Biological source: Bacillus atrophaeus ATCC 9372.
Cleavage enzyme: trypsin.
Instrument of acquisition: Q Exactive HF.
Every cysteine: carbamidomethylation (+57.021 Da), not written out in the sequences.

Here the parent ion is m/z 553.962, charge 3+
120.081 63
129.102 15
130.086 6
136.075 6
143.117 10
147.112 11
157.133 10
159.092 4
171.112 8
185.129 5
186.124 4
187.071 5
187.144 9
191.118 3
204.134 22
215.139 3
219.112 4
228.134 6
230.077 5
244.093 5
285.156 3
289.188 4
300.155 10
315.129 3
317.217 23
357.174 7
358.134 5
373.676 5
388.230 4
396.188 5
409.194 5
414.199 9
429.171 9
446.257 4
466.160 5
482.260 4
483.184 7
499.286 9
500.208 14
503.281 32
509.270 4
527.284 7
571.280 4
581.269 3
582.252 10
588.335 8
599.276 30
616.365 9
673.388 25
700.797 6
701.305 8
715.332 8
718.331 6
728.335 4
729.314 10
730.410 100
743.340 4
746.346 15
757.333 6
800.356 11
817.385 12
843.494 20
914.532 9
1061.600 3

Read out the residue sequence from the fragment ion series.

Precursor m/z 553.962, charge 3+, neutral mass 1658.864 Da.

For the y series, read from the C-terminus and start from water plus a proton (19.018):
y1 147.112: +128.094 = K
y2 204.134: +57.022 = G
y3 317.217: +113.083 = L/I
y4 446.257: +129.040 = E
y5 503.281: +57.024 = G
y6 616.365: +113.084 = L/I
y7 673.388: +57.023 = G
y8 730.410: +57.022 = G
y9 843.494: +113.084 = L/I
y10 914.532: +71.038 = A
y11 1061.600: +147.068 = F
Spacing between the final y ion and MH+: 598.27 = a stretch that the mass alone does not identify

In the b series, reading runs from the N-terminus and begins at a proton (1.007):
b2 230.077: +229.070 = a gap (could be D + N, in either order)
b3 358.134: +128.057 = Q
b4 429.171: +71.037 = A
b5 500.208: +71.037 = A
b6 599.276: +99.068 = V
b7 746.346: +147.070 = F
b8 817.385: +71.039 = A

Result: [229.070 Da]QAAVFALGGLGELGK, incomplete where a mass is shown. Leu and Ile weigh the same, so both are written L.

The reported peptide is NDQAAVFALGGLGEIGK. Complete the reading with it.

229.070: ND, 229.070 by calculation
Its calculated mass is 1658.863 Da, and the precursor gives 1658.864.

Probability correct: 0.99
Annotation: y1 = 147.11, y2 = 204.13, y3 = 317.22, y4 = 446.26, y5 = 503.28, y6 = 616.37, y7 = 673.39, y8 = 730.41, y9 = 843.49, y10 = 914.53, y11 = 1061.60, b2 = 230.08, b3 = 358.13, b4 = 429.17, b5 = 500.21, b6 = 599.28, b7 = 746.35, b8 = 817.39, y1-H2O = 129.10, y1-NH3 = 130.09, y2-H2O = 186.12, b5-NH3 = 483.18, b6-H2O = 581.27, b6-NH3 = 582.25, b7-H2O = 728.34, b7-NH3 = 729.31, b8-NH3 = 800.36, a6 = 571.28, internal AV-CO = 143.12, internal AL-CO = 157.13, internal AV = 171.11, internal AL = 185.13, internal GE = 187.07, internal FA-CO = 191.12, internal FA = 219.11, internal LGG = 228.13, internal DQ = 244.09, internal GGLG = 285.16, internal LGE = 300.16, internal DQA = 315.13, internal GLGE = 357.17, imm. F = 120.08